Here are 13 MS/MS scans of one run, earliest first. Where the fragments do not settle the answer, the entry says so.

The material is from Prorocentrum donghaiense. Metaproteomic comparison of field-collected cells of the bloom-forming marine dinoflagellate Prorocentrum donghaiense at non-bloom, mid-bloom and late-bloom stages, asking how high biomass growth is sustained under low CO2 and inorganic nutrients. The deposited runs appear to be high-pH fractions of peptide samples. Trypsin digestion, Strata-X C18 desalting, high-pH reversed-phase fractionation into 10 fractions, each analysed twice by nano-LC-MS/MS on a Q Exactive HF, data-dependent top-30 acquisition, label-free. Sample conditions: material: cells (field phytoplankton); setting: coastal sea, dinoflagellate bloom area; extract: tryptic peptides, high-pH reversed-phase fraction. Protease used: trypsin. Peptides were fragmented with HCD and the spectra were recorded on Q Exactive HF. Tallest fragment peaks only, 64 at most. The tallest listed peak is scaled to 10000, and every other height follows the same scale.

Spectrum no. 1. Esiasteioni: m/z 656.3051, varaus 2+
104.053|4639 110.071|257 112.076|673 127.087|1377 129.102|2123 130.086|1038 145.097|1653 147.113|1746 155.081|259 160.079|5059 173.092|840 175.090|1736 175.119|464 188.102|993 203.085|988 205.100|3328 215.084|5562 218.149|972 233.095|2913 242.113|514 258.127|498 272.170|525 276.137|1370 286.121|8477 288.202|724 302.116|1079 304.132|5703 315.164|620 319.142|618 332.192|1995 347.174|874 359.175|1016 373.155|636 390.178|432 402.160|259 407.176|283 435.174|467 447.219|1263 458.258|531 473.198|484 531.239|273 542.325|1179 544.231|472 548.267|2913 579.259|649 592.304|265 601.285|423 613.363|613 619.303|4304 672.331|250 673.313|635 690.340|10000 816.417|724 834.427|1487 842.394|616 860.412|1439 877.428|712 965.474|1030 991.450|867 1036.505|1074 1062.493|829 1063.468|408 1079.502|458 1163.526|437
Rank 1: MTAM[+15.9949]K[+43.0058]AATDNAK
Match confidence: good, 90%
Formula: C51H90N16O20S2 | Precursor mass error: -0.2 ppm | Residues the ladder does not order: M1-T2, M4-K5
Annotated peaks: 104.053 is immonium M, 129.102 is y1-H2O, 130.086 is y1-NH3, 145.097 is int TA-CO, 147.113 is y1, 155.081 is int TA-H2O, 173.092 is int TA, 205.100 is a2, 215.084 is b2-H2O, 218.149 is y2, 233.095 is b2, 276.137 is a3, 286.121 is b3-H2O, 304.132 is b3, 315.164 is y3-NH3, 319.142 is int M[+15.9949]K[+43.0058], 332.192 is y3, 390.178 is int AM[+15.9949]K[+43.0058], 402.160 is int ATDN, 447.219 is y4, 531.239 is y5-NH3, 548.267 is y5, 619.303 is y6, 672.331 is y7-H2O, 673.313 is y7-NH3, 690.340 is y7, 991.450 is y9-NH3, 1062.493 is y10-NH3, 1163.526 is y11-NH3

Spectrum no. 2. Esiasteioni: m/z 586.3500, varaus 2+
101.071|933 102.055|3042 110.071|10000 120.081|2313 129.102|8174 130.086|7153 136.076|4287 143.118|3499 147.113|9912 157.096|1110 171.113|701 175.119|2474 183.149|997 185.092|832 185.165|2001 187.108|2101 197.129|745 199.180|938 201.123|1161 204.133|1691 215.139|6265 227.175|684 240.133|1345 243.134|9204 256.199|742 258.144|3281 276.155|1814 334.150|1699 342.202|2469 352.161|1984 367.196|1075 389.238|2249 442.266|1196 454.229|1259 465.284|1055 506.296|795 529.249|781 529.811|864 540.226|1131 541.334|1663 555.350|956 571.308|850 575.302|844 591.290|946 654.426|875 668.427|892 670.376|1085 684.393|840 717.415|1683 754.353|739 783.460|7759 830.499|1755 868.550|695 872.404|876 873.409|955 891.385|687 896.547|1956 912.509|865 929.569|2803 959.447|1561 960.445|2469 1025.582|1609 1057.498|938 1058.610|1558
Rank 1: IEVLK[+14.0157]ADIEK
Match confidence: fair, 70%
Other possibilities: IEVLKAD[+14.0157]IEK - speculative, 20%
The peaks do not settle the modification site.
Annotated peaks (top candidate): 102.055 is immonium E, 129.102 is y1-H2O, 130.086 is y1-NH3, 147.113 is y1, 215.139 is a2, 243.134 is b2, 256.199 is int LK[+14.0157], 258.144 is y2-H2O, 276.155 is y2, 342.202 is b3, 389.238 is y3, 442.266 is int LK[+14.0157]AD, 465.284 is y8^2+, 529.811 is y9^2+, 575.302 is y5, 668.427 is b6, 717.415 is y6, 783.460 is b7, 830.499 is y7, 868.550 is a8, 896.547 is b8, 929.569 is y8, 1025.582 is b9, 1058.610 is y9

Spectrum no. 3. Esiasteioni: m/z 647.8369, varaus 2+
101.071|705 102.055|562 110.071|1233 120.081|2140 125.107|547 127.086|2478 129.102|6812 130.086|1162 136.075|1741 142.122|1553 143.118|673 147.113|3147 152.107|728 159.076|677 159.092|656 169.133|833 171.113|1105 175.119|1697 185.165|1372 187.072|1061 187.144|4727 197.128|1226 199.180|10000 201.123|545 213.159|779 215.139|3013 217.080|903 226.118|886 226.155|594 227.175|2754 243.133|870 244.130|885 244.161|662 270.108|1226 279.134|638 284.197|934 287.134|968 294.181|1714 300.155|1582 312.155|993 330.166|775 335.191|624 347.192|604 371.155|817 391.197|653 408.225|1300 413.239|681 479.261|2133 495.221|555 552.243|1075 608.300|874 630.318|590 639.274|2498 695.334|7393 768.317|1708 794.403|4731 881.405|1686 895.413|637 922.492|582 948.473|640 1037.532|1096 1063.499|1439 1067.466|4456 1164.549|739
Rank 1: LTDK[+43.0058]VSEANFK
Match confidence: good, 90%
Formula: C56H91N15O20 | Precursor mass error: +2.1 ppm | Source protein: Uncharacterized protein (PCOR1329_LOCUS23340, A0ABN9RVA1) | Position in protein: 505-515 | Residues the ladder does not order: L1-T2
Annotated peaks: 102.055 is immonium E, 120.081 is immonium F, 129.102 is y1-H2O, 130.086 is y1-NH3, 147.113 is y1, 187.144 is a2, 197.128 is b2-H2O, 215.139 is b2, 294.181 is y2, 312.155 is b3-H2O, 330.166 is b3, 391.197 is y3-NH3, 408.225 is y3, 479.261 is y4, 608.300 is y5, 695.334 is y6, 794.403 is y7, 948.473 is y8-NH3, 1063.499 is y9-NH3, 1164.549 is y10-NH3

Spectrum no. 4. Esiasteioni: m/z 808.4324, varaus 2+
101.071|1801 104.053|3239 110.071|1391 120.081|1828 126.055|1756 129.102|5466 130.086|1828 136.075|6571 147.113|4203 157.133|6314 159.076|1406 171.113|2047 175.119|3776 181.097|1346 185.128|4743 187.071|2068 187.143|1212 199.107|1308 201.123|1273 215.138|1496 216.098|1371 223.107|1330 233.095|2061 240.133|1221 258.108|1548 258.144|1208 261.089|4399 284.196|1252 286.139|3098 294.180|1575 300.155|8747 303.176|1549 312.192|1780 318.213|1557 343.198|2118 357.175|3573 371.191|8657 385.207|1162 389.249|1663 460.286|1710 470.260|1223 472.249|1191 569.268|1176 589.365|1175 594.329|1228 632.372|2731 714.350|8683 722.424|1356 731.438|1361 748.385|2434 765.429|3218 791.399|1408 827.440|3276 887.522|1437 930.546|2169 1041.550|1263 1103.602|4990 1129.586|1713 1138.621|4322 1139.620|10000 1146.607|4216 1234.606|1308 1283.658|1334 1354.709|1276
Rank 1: AIDAVSEAQVTAAAK[+43.0058]K
Match confidence: good, 90%
Formula: C68H118N20O25 | Precursor mass error: -4.6 ppm | Source protein: Mitochondrial-processing peptidase subunit alpha (PCOR1329_LOCUS22030, A0ABN9RM74) | Position in protein: 285-300 | Residues the ladder does not order: A1-I2, S6-Q9, T11-A12
Annotated peaks: 101.071 is immonium Q, 129.102 is y1-H2O, 130.086 is y1-NH3, 147.113 is y1, 157.133 is a2, 185.128 is b2, 240.133 is int AVS-H2O, 258.144 is int AVS, 286.139 is int DAV, 300.155 is b3, 318.213 is y2, 343.198 is a4, 371.191 is b4, 389.249 is y3, 460.286 is y4, 470.260 is b5, 632.372 is y6, 731.438 is y7, 1129.586 is y11-NH3, 1146.607 is y11

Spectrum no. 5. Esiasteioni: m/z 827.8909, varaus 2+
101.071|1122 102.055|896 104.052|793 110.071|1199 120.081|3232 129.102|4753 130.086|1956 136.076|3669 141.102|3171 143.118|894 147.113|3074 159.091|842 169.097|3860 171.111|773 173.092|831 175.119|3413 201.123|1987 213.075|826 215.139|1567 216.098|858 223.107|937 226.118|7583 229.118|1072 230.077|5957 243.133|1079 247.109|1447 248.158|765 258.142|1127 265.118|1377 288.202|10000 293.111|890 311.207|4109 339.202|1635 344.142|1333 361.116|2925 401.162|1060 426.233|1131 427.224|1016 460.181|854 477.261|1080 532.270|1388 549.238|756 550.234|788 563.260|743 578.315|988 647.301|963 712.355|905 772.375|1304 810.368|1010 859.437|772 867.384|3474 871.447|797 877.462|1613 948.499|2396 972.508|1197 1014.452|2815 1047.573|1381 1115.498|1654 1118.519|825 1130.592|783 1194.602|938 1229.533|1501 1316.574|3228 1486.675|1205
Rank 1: DNMVM[+15.9949]VAGEITTQTK picked at isotope +1
Match confidence: good, 90%
Formula: C67H116N18O26S2 | Residues the ladder does not order: D1-N2, G8-I10, T12-Q13
Annotated peaks: 101.071 is immonium Q, 102.055 is immonium E, 104.052 is immonium M, 129.102 is y1-H2O, 130.086 is y1-NH3, 147.113 is y1, 230.077 is b2, 248.158 is y2, 361.116 is b3, 460.181 is b4, 477.261 is y4, 578.315 is y5, 877.462 is y8, 948.499 is y9, 1047.573 is y10, 1194.602 is y11

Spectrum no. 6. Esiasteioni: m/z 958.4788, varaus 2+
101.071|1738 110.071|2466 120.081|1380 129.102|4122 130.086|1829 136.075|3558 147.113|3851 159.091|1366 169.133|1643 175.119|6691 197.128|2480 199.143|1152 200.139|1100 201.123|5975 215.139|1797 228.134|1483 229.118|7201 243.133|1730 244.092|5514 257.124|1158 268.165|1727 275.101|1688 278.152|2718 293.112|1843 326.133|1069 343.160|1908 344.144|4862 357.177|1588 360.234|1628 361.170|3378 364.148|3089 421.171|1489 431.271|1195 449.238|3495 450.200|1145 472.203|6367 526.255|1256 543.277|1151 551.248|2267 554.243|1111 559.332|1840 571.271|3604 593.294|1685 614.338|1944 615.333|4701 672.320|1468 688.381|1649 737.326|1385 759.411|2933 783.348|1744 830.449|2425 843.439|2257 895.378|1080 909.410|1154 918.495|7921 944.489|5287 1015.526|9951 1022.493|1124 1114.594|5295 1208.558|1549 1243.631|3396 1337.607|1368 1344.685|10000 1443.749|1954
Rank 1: DLDQVTEVANAAEQAGKR picked at isotope +1
Match confidence: firm, 99%
Formula: C78H131N25O31 | Source protein: Thioredoxin domain-containing protein (PCOR1329_LOCUS60672, A0ABN9VS78) | Position in protein: 336-353 | Residues the ladder does not order: D1-L2, A12-E13, G16-K17
Annotated peaks: 101.071 is immonium Q, 175.119 is y1, 200.139 is int QV-CO, 201.123 is a2, 228.134 is int QV, 229.118 is b2, 244.092 is int DQ, 257.124 is int ANA, 326.133 is b3-H2O, 343.160 is int DQV, 344.144 is b3, 357.177 is int LDQ, 360.234 is y3, 431.271 is y4, 472.203 is b4, 543.277 is a5, 554.243 is b5-NH3, 559.332 is y5, 571.271 is b5, 672.320 is b6, 759.411 is y7, 783.348 is b7-H2O, 830.449 is y8, 944.489 is y9, 1015.526 is y10, 1114.594 is y11, 1243.631 is y12, 1344.685 is y13, 1443.749 is y14

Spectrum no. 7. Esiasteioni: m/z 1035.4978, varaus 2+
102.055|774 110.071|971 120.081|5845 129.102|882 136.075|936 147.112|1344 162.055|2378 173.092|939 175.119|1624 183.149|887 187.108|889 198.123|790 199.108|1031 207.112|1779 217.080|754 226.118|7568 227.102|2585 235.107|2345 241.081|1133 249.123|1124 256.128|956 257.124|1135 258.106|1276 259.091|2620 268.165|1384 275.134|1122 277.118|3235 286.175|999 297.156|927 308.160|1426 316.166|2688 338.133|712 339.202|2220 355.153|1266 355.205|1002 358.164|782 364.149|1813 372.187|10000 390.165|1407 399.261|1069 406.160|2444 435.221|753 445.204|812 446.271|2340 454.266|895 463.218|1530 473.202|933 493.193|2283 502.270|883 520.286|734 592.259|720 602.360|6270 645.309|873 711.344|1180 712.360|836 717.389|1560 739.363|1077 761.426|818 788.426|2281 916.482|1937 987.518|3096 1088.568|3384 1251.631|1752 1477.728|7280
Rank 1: VSFEEPEYTAQADGVGTLR picked at isotope +1
Match confidence: firm, 99%
Formula: C90H137N23O33 | Residues the ladder does not order: V1-S2, F3-E4, P6-E7, G14-V15, G16-L18
Annotated peaks: 102.055 is immonium E, 120.081 is immonium F, 136.075 is immonium Y, 175.119 is y1, 187.108 is b2, 316.166 is b3-H2O, 364.149 is int SFE, 372.187 is int TAQA, 390.165 is int PEY, 406.160 is int FEE, 435.221 is a4, 445.204 is b4-H2O, 446.271 is y4, 463.218 is b4, 493.193 is int SFEE, 592.259 is b5, 602.360 is y6, 717.389 is y7, 739.363 is y14^2+, 788.426 is y8, 916.482 is y9, 987.518 is y10, 1088.568 is y11, 1251.631 is y12, 1477.728 is y14

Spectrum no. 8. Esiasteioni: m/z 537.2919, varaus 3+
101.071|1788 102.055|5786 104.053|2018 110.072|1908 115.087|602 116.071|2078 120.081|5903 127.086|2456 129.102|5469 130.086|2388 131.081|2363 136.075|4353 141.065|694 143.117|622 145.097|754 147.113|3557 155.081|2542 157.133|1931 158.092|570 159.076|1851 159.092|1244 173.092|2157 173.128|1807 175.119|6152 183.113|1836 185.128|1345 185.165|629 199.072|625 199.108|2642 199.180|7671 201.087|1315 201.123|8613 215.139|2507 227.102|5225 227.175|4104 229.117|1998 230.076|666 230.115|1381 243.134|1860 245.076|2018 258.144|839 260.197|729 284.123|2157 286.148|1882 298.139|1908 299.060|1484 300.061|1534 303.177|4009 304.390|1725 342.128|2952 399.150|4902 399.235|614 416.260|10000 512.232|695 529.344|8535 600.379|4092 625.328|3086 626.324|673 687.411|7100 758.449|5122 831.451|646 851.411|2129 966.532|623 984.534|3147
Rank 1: ILGPEDPEASAILQR picked at isotope +1
Match confidence: firm, 99%
Formula: C70H117N19O24 | Source protein: Dihydrolipoyl dehydrogenase (PCOR1329_LOCUS45408, A0ABN9U6T1) | Position in protein: 95-109 | Residues the ladder does not order: G3-D6, P7-E8
Annotated peaks: 101.071 is immonium Q, 102.055 is immonium E, 158.092 is y1-NH3, 175.119 is y1, 199.180 is a2, 227.175 is b2, 284.123 is int GPE, 286.148 is y2-NH3, 298.139 is int PEA, 303.177 is y2, 342.128 is int PED, 399.150 is int GPED, 399.235 is y3-NH3, 416.260 is y3, 529.344 is y4, 600.379 is y5, 625.328 is b6, 687.411 is y6, 758.449 is y7, 851.411 is b8, 966.532 is y9-H2O, 984.534 is y9

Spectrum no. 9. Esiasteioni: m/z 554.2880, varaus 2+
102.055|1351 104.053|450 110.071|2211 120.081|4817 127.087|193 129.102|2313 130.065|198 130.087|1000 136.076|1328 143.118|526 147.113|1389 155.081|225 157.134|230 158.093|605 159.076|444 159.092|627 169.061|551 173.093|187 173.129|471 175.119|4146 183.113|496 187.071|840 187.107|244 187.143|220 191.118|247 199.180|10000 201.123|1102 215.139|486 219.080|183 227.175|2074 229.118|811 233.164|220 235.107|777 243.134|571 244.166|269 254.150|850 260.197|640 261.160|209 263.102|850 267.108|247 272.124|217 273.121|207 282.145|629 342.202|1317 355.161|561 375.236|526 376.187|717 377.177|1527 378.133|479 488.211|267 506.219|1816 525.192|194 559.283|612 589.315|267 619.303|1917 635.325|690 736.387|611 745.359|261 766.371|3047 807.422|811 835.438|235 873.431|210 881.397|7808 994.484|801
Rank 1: EGIAFDDVLK picked at isotope +1
Match confidence: good, 90%
Formula: C50H79N11O17 | Source protein: Homoserine dehydrogenase (PCOR1329_LOCUS56700, A0ABN9VC85) | Position in protein: 136-145 | Residues the ladder does not order: E1-G2, D6-V8
Annotated peaks: 102.055 is a1, 120.081 is immonium F, 129.102 is y1-H2O, 130.087 is y1-NH3, 147.113 is y1, 159.076 is a2, 169.061 is b2-H2O, 187.071 is b2, 260.197 is y2, 282.145 is b3-H2O, 589.315 is y5, 736.387 is y6, 807.422 is y7

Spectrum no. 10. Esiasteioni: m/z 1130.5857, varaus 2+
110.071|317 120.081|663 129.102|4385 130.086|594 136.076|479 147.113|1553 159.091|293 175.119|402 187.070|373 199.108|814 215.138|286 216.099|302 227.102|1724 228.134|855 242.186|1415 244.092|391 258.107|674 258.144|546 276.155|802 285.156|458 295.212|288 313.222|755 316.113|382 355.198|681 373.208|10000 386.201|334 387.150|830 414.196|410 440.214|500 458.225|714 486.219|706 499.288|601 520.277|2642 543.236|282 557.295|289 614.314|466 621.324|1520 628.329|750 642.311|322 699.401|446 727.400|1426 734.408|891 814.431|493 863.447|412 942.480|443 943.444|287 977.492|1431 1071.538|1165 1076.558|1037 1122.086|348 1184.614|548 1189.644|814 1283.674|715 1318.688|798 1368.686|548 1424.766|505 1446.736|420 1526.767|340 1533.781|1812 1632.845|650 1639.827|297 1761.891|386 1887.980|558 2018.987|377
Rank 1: unassigned

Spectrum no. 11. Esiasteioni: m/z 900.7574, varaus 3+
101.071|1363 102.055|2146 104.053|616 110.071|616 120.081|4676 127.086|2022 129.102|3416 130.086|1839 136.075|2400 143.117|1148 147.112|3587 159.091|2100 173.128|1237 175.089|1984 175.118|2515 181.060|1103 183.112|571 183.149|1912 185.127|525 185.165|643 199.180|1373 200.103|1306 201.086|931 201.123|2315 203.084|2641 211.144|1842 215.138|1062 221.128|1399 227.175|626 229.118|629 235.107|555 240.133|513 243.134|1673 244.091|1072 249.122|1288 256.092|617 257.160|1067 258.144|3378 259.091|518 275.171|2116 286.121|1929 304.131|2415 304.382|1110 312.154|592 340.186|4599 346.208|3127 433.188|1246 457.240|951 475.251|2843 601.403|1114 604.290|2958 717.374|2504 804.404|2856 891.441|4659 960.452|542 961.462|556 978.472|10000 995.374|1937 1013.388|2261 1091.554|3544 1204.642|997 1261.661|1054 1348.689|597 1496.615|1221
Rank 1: no reliable match

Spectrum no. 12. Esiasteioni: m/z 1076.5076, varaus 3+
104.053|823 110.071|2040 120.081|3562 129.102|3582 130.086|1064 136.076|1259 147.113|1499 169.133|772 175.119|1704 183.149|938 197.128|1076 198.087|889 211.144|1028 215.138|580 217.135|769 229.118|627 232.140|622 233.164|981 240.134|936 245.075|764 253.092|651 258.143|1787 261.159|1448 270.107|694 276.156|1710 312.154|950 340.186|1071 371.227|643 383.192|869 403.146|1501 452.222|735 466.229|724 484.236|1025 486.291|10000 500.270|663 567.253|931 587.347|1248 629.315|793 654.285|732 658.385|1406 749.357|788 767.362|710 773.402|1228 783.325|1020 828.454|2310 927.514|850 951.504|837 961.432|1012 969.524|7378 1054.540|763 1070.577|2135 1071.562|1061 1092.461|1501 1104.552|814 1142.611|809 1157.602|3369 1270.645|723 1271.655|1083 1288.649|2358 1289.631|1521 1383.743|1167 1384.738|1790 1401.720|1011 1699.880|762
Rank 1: KEIEEM[+15.9949]NAMGTEDALFLMSTPVDATPLEK picked at isotope +1
Match confidence: good, 95%
Formula: C138H224N32O50S3 | Source protein: Protein TIC 20 (PCOR1329_LOCUS38722, A0ABN9TFQ4) | Position in protein: 620-648 | Residues the ladder does not order: K1-E2, M6-A8, G10-A14, L15-F16, P21-V22, P26-L27
Annotated peaks: 104.053 is immonium M, 120.081 is immonium F, 129.102 is y1-H2O, 130.086 is y1-NH3, 147.113 is y1, 169.133 is int PV-CO, 183.149 is int PL-CO, 197.128 is int PV, 211.144 is int PL, 233.164 is int LF-CO, 240.134 is b2-H2O, 245.075 is int ED, 258.143 is b2, 261.159 is int LF, 276.156 is y2, 312.154 is int PVD, 340.186 is int PLE, 371.227 is b3, 383.192 is int PVDA, 403.146 is int GTED, 484.236 is int PVDAT, 486.291 is y4, 500.270 is b4, 587.347 is y5, 629.315 is b5, 658.385 is y6, 773.402 is y7, 783.325 is b14^2+, 951.504 is y9-H2O, 961.432 is b8, 969.524 is y9, 1070.577 is y10, 1092.461 is b9, 1157.602 is y11, 1270.645 is y12-H2O, 1271.655 is y12-H2O M+1, 1288.649 is y12, 1383.743 is y13-H2O, 1384.738 is y13-H2O M+1, 1401.720 is y13

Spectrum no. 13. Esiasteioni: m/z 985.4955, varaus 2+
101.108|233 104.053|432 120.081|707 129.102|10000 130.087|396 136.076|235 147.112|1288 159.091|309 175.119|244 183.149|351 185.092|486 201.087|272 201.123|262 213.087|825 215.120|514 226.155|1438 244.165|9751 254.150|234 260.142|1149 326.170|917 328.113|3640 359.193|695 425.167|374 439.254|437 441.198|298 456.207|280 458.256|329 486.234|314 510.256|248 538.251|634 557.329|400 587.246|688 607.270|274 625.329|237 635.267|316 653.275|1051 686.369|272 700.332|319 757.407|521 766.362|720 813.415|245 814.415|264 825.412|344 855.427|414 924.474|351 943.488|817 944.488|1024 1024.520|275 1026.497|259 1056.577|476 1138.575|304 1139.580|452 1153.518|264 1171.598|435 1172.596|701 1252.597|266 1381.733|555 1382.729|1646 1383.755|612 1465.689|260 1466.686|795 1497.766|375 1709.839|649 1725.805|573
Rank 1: MKPDDPIDIWAEVVDPK picked at isotope +2
Match confidence: firm, 99%
Formula: C89H138N20O28S | Source protein: Isoleucyl-tRNA synthetase (PCOR1329_LOCUS26076, A0ABN9S303) | Position in protein: 601-617 | Residues the ladder does not order: M1-K2, P3-D5, P6-I7
Annotated peaks: 101.108 is immonium K, 104.053 is immonium M, 129.102 is y1-H2O, 130.087 is y1-NH3, 147.112 is y1, 159.091 is immonium W, 226.155 is y2-H2O, 244.165 is y2, 260.142 is b2, 326.170 is int DPI, 328.113 is int PDD, 359.193 is y3, 425.167 is int PDDP, 439.254 is int PIDI, 441.198 is int DDPI, 456.207 is int KPDD, 458.256 is y4, 486.234 is int DIWA, 538.251 is int PDDPI, 557.329 is y5, 587.246 is b5, 625.329 is int PIDIW, 653.275 is int PDDPID, 686.369 is y6, 757.407 is y7, 943.488 is y8, 944.488 is y8 M+1, 1056.577 is y9, 1171.598 is y10, 1172.596 is y10 M+1, 1381.733 is y12, 1382.729 is y12 M+1